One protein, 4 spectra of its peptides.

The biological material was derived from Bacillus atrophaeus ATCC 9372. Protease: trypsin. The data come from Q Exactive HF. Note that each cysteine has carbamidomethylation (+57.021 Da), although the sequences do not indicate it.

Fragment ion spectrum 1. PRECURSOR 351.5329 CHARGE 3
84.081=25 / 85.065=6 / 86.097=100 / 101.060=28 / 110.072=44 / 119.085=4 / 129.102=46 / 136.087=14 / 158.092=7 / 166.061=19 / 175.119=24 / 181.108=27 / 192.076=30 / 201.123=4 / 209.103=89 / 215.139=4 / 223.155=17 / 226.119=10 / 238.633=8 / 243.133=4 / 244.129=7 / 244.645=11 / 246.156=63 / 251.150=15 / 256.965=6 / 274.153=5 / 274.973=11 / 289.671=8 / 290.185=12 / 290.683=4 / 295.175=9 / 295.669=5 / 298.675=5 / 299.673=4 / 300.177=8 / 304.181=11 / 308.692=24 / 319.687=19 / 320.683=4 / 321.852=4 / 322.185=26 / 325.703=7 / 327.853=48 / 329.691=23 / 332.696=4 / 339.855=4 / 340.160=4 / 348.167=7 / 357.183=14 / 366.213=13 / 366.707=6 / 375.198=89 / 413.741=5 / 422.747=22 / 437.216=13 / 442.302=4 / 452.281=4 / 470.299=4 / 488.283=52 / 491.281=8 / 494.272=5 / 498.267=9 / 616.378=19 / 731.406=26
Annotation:
y1 175.119
y2 246.156
y3 375.198
y4 488.283
y4(2+) 244.645
y5 616.378
y5(2+) 308.692
y6 731.406
y7(2+) 422.747
y8(2+) 491.281
y8(3+) 327.853
b2 209.103
b3 322.185
b4 437.216
y1-NH3 158.092
y3-H2O 357.183
y5-NH3(2+) 300.177
y7-H2O(2+) 413.741
b3-H2O 304.181
b5-H2O(2+) 274.153
a2 181.108
internal-LE-CO 215.139
internal-HI-CO 223.155
internal-LE 243.133
internal-DK 244.129
internal-HI 251.150
internal-IDKL 470.299
internal-HIDK 494.272
imm K-NH3 84.081
imm L/I 86.097
imm H 110.072
Shortlist: {"AHIDKLEAR": "confident, 99%"}

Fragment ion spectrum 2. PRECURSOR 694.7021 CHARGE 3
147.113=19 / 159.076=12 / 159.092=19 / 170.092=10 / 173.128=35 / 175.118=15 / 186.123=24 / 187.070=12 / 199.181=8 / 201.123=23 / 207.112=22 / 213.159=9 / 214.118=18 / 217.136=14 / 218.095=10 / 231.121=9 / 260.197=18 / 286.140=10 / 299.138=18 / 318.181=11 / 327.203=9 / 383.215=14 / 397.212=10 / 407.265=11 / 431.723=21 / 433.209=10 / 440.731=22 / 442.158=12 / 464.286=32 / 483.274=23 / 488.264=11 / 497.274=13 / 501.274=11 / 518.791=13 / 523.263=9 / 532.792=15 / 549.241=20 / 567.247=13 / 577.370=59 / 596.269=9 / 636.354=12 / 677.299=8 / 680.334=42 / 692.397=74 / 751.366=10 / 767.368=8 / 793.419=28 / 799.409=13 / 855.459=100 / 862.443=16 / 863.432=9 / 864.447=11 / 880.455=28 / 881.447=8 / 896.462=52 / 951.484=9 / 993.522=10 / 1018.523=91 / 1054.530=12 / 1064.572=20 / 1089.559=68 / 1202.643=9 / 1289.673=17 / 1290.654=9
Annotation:
y1 147.113
y2 260.197
y3 407.265
y4 464.286
y5 577.370
y6 692.397
y7 855.459
y8 1018.523
y9 1089.559
y10 1202.643
y11 1289.673
b2 187.070
b5 567.247
b6 680.334
b7 793.419
b7(2+) 397.212
b8 880.455
b8(2+) 440.731
b9(2+) 497.274
b10 1064.572
b10(2+) 532.792
b5-H2O 549.241
b8-H2O 862.443
b8-NH3 863.432
b8-H2O(2+) 431.723
b9-H2O(2+) 488.264
a2 159.076
internal-LS-CO 173.128
internal-LS 201.123
internal-DLG 286.140
internal-LGF 318.181
internal-DLGF 433.209
internal-YYD 442.158
Shortlist: {"ADDKHLLSLAYYDLGFLK": "confident, 99%"}

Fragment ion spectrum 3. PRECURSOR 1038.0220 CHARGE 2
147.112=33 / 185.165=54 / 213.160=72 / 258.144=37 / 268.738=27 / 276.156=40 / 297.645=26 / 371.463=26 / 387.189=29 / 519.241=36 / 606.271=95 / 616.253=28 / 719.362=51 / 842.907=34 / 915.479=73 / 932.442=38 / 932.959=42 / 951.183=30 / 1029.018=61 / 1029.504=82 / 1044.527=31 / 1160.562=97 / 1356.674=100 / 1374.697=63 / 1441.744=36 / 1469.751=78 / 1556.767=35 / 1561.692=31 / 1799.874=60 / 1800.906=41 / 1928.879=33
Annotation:
y1 147.112
y2 276.156
y4 519.241
y5 606.271
y6 719.362
y8 915.479
y9 1044.527
y12 1374.697
b2 213.160
b10 1160.562
b12 1356.674
b13 1469.751
b16 1799.874
y2-H2O 258.144
y3-H2O 387.189
a2 185.165
precursor-H2O(2+) 1029.018
precursor-NH3(2+) 1029.504
Shortlist: {"VLMEDISSREPVLSNEEK": "confident, 99%"}

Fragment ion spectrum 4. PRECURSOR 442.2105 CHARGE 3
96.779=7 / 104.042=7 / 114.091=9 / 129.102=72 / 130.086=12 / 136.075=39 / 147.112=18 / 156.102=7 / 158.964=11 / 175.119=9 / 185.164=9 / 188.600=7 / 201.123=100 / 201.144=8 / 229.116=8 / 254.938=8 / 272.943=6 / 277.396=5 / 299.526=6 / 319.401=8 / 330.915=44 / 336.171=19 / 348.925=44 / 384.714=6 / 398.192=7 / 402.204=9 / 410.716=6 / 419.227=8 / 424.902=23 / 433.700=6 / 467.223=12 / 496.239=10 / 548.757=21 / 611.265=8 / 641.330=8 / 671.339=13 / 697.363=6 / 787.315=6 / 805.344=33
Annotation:
y1 147.112
y4 496.239
y5 611.265
y7 805.344
y8(2+) 467.223
y9(2+) 548.757
b2 229.116
y1-H2O 129.102
y1-NH3 130.086
a2 201.123
imm Y 136.075
Shortlist: {"DIYKGHDGYEK": "confident, 99%"}

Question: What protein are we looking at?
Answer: Response regulator aspartate phosphatase (BATR1942_09930, A0ABN3ZBF2).

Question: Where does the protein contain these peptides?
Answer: VLMEDISSREPVLSNEEK (61-78), DIYKGHDGYEK (155-165), ADDKHLLSLAYYDLGFLK (201-218), AHIDKLEAR (310-318).

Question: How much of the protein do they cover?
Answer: Out of 363 residues, 56; that is 15%.